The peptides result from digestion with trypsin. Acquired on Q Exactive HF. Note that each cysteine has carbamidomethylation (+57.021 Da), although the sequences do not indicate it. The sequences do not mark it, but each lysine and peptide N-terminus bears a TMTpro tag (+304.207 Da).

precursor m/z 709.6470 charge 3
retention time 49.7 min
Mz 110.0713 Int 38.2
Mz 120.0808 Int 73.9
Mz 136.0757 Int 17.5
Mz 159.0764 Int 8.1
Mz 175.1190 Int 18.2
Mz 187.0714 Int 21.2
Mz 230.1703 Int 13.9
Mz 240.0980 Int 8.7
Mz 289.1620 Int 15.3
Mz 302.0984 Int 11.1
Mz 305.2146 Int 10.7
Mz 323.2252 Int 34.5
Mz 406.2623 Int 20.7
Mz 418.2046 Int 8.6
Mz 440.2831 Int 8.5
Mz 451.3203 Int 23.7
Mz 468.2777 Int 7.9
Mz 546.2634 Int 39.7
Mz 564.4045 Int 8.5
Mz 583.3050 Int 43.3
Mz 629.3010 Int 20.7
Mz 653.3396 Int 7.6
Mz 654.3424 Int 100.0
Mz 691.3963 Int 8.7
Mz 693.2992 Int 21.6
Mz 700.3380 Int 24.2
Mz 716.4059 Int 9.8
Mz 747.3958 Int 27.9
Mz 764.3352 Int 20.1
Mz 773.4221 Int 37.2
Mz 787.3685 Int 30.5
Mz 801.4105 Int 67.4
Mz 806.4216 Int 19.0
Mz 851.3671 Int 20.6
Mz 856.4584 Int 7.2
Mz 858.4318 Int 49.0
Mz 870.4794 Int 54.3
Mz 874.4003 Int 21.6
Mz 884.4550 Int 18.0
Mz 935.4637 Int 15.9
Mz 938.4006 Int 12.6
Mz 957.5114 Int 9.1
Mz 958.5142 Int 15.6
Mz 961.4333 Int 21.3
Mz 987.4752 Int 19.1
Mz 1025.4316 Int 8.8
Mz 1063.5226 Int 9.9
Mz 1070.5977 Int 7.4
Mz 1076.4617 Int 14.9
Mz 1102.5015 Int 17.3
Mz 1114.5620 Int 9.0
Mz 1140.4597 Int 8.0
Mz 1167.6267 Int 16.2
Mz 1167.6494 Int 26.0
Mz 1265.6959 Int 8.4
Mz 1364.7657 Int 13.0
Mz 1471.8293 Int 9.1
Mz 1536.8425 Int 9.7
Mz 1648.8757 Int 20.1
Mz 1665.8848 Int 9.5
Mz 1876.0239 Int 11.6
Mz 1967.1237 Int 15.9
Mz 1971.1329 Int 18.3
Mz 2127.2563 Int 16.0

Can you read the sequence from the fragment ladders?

Given a precursor m/z of 709.6470 and a charge of 3+, the neutral mass equals 2125.919 Da.

The y series goes from the C-terminus, and its starting value is water plus a proton (19.018):
y1 175.1190: +156.1012 = R
y2 289.1620: +114.0430 = N
y3 418.2046: +129.0426 = E
y? 546.2634: +128.0588 = possibly Q, or A + G (order not shown)
y? 693.2992: +147.0358 = M(+15.99)
y? 764.3352: +71.0360 = A
y? 851.3671: +87.0319 = S
y? 938.4006: +87.0335 = S
y? 1025.4316: +87.0310 = S
y? 1140.4597: +115.0281 = D
Between the last y ion and the whole peptide (MH+): 986.47 = residues not identified by this step

We read the b series from the N-terminus, starting from a proton (1.007):
b1 468.2777: +467.2704 = Y with the terminal +304.21
b2 583.3050: +115.0273 = D
b3 654.3424: +71.0374 = A
b4 801.4105: +147.0681 = F
b5 858.4318: +57.0213 = G
b6 987.4752: +129.0434 = E
b7 1102.5015: +115.0263 = D

Sequence with mass gaps: YDAFGEDSSSAM(ox)<128.0588>ENR.

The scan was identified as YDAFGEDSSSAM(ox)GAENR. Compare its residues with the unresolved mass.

- GA: calculated 128.059, observed 128.0588
Calculated mass 2125.918 Da; observed 2125.919 Da.

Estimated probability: 99%
Identified fragments: 654.34 is b3; 120.08 is imm. F; 801.41 is b4; 858.43 is b5; 583.31 is b2; 546.26 is y5; 787.37 is y8-CH4SO; 700.34 is y7-CH4SO; 874.40 is y9-CH4SO; 693.30 is y6; 961.43 is y10-CH4SO; 187.07 is DA internal; 629.30 is y6-CH4SO; 851.37 is y8; 764.34 is y7; 987.48 is b6; 175.12 is y1; 136.08 is imm. Y; 1102.50 is b7; 289.16 is y2; 1076.46 is y11-CH4SO; 938.40 is y9; 302.10 is GED internal; 305.21 is tag ion; 1025.43 is y10; 418.20 is y3; 440.28 is a1; 159.08 is SA internal; 1140.46 is y11; 468.28 is b1